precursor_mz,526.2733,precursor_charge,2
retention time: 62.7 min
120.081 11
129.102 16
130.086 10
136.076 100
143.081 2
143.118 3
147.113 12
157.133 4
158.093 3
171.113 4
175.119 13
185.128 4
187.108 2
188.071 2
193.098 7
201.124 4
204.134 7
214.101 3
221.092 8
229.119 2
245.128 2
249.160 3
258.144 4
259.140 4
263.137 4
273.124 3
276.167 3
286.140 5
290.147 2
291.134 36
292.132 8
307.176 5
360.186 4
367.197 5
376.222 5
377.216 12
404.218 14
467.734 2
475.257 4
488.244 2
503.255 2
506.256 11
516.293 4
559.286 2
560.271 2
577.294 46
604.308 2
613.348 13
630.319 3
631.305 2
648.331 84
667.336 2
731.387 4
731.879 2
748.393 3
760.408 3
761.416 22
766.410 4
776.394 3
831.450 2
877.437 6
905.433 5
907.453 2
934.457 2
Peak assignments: 175.119 is y1 +R, 276.167 is y2 +T, 377.216 is y3 +T, 506.256 is y4 +E, 577.294 is y5 +A, 648.331 is y6 +A, 761.416 is y7 +L, 291.134 is b2 +[Formyl]-VY, 404.218 is b3 +L, 475.257 is b4 +A, 877.437 is b8, 158.093 is y1-NH3, 259.140 is y2-NH3, 360.186 is y3-NH3, 488.244 is y4-H2O, 559.286 is y5-H2O, 560.271 is y5-NH3, 630.319 is y6-H2O, 631.305 is y6-NH3, 907.453 is y8-NH3, 273.124 is b2-H2O, 263.137 is a2, 376.222 is a3, 143.081 is int. AA, 157.133 is int. LA-CO, 185.128 is int. LA, 136.076 is imm. Y
ID: [Formyl]-VYLAAETTR, probability 0.90
Theoretical neutral mass: 1050.5346 Da | Backbone bonds with an ion: 7 of 8 | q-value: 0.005 | Protein: Photosystem I iron-sulfur center (psaC, A0A0R6MC08) | Protein positions: 67-75 | Measured neutral mass: 1050.532 Da | Order not fixed by the main ion series: V1-Y2

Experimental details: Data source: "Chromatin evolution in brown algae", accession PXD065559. The study surveys histone post-translational modifications across brown algae and an outgroup to trace chromatin evolution. Histones from fertile gametophytes of several species were profiled by mass spectrometry to identify modifications, alongside ChIP-seq and RNA-seq. Sample details: organism: Undaria pinnatifida; medium: Provasoli enriched seawater; extract: acid-extracted histones, in-gel trypsin digest; method: Orbitrap Astral, data-dependent acquisition. The digest was prepared with trypsin. These are HCD spectra.